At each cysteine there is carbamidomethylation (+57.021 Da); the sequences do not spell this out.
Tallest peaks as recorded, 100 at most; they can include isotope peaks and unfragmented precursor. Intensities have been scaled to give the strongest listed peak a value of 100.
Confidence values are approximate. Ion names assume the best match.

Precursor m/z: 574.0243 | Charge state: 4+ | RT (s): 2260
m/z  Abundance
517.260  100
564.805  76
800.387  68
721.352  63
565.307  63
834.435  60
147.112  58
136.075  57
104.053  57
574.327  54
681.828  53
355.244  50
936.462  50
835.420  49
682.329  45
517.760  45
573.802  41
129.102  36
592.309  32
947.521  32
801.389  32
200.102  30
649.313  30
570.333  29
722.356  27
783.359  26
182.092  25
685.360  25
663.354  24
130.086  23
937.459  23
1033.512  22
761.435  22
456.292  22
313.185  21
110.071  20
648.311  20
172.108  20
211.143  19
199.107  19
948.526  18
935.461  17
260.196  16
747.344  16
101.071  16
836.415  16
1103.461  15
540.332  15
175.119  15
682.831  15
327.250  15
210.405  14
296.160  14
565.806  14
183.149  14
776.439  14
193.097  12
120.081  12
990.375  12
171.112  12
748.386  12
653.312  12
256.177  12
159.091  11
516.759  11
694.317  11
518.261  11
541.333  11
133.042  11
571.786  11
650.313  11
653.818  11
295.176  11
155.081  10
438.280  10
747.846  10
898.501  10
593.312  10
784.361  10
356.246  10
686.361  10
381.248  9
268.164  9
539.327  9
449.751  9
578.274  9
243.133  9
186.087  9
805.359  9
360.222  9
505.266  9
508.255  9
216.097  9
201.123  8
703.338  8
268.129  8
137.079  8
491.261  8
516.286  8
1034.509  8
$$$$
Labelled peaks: 147.112 y1 +K; 260.196 y2 +I; 761.435 y7; 898.501 y8 +H; 449.751 y8++; 571.786 y10++ +DE; 653.312 y11++ +Y; 681.828 y12++ +G; 747.344 y13++ +M; 256.177 b2 +RV; 355.244 b3 +V; 456.292 b4 +T; 570.333 b5 +N; 685.360 b6 +D; 800.387 b7 +D; 129.102 y1-H2O; 130.086 y1-NH3; 505.266 y9-H2O++; 120.081 b2-NH3++; 438.280 b4-H2O; 783.359 b7-NH3; 327.250 a3; 104.053 immonium M; 110.071 immonium H; 136.075 immonium Y; 137.079 immonium Y 13C; 356.246 b3 13C; 653.818 y11++ 13C; 682.329 y12++ 13C; 682.831 y12++ 13C2; 686.361 b6 13C; 747.846 y13++ 13C; 784.361 b7-NH3 13C; 801.389 b7 13C
Best hit: RVVTNDDMGYDEHSTEALIK
Estimated confidence: 99%
Modifications: none
Intensity explained: 37%
Protein match: Spectrin beta chain (LOC116290061, A0A6P8HCV3)
Location: 803-822
Neutral mass: 2292.068 Da
Order not fixed by the main ion series: R1-V2, D11-E12, S14-L18

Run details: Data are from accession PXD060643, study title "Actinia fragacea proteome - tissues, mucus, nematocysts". The specimen is from Actinia fragacea. Protease: trypsin. Instrument: Q Exactive HF.